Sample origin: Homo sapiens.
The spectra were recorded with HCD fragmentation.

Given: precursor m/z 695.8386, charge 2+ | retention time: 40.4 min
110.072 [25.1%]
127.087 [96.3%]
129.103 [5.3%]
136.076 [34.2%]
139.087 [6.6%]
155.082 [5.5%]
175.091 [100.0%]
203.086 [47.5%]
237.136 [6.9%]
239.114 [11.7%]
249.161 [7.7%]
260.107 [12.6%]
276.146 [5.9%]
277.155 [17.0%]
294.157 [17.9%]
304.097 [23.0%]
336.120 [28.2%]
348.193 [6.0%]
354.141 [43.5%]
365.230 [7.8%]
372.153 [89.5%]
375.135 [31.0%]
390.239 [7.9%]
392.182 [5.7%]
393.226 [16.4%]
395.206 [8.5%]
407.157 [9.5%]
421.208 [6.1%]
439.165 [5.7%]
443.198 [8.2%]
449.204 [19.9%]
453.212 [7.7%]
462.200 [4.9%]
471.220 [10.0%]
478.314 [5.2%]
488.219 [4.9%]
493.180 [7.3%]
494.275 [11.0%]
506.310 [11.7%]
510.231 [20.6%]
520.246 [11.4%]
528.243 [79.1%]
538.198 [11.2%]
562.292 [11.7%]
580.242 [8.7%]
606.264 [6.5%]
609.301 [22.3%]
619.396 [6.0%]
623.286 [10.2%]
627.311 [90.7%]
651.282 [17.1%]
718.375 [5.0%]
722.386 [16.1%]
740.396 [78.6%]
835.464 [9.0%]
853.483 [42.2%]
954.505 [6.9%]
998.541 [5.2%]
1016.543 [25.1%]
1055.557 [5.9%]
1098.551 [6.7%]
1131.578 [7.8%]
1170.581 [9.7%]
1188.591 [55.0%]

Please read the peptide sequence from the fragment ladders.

The neutral mass calculated from the precursor m/z 695.8386 and charge 2+ is 1389.663 Da.

y-ion series, C-terminus onward, starting at 19.018 (water plus a proton):
y? 372.153: +353.135 = residues left unassigned
y? 471.220: +99.067 = V
y? 528.243: +57.023 = G
y? 627.311: +99.068 = V
y? 740.396: +113.085 = L/I
y? 853.483: +113.087 = L/I
y? 1016.543: +163.060 = Y
y? 1131.578: +115.035 = D
y? 1188.591: +57.013 = G
From the final y ion to the whole peptide (MH+): 202.08 = a gap, perhaps A + M, or D + S, or T + T

Start at 1.007 (a proton) and follow the b series from the N-terminus:
b2 203.086: +202.079 = a gap, perhaps A + M, or D + S, or T + T
b3 260.107: +57.021 = G
b4 375.135: +115.028 = D
b5 538.198: +163.063 = Y
b6 651.282: +113.084 = L/I

Partial sequence: {202.079}GDYLLVGV{353.135}. Read L as L or I.

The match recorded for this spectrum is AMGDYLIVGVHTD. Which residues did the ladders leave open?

The gap of 202.079 is AM, calculated 202.078.
The gap of 353.135 is HTD, calculated 353.134.
The peptide's calculated mass is 1389.660 Da.

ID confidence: 99%
Peak assignments:
y3+ +HTD 372.153
y4+ +V 471.220
y5+ +G 528.243
y6+ +V 627.311
y7+ +I 740.396
y8+ +L 853.483
y9+ +Y 1016.543
y10+ +D 1131.578
y11+ +G 1188.591
b2+ +AM 203.086
b3+ +G 260.107
b4+ +D 375.135
b5+ +Y 538.198
b6+ +L 651.282
y3-H2O+ 354.141
y4-H2O+ 453.212
y5-H2O+ 510.231
y6-H2O+ 609.301
y7-H2O+ 722.386
y8-H2O+ 835.464
y9-H2O+ 998.541
y11-H2O+ 1170.581
a2+ 175.091
a6+ 623.286
internal-VH 237.136
internal-HT 239.114
internal-YL-CO 249.161
internal-YL 277.155
internal-GVH 294.157
internal-MGD 304.097
internal-GDY 336.120
internal-YLI 390.239
internal-DYL 392.182
internal-VGVH 393.226
internal-GVHT 395.206
internal-GDYL 449.204
H immonium 110.072
Y immonium 136.076